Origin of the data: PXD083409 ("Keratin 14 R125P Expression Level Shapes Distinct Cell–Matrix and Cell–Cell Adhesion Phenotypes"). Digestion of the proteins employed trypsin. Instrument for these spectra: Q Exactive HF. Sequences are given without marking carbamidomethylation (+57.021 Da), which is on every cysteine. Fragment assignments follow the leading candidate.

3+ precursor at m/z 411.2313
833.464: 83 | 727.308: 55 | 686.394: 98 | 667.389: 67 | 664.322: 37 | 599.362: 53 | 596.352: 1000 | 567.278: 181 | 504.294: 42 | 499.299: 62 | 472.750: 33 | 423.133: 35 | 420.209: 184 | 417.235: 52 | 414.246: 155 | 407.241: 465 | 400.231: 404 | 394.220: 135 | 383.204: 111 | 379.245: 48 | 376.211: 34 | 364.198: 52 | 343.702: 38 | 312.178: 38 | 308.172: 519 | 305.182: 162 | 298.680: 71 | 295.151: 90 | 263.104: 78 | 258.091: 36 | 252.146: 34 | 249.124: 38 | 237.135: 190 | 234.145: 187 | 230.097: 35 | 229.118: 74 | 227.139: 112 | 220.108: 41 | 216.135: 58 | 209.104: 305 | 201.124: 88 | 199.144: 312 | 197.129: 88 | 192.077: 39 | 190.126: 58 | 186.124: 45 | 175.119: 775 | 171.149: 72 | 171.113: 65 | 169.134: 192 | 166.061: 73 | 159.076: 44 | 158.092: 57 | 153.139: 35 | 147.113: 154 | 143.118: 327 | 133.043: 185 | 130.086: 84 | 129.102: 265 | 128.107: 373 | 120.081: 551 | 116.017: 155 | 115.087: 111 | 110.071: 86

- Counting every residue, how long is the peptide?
  12 amino acid residues.

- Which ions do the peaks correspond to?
  175.119 → y1
414.246 → y4
599.362 → y6
686.394 → y7
343.702 → y7²⁺
833.464 → y8
417.235 → y8²⁺
171.113 → b2
158.092 → y1-NH3
472.750 → y9-H2O²⁺
143.118 → a2
120.081 → imm F

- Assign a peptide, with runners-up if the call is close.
  - GIVEFSGKPAAR (confident)

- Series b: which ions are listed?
  b2.

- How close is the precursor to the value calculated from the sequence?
  Calculated m/z: 411.2313; error: 0.0 ppm.

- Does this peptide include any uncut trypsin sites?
  No, none.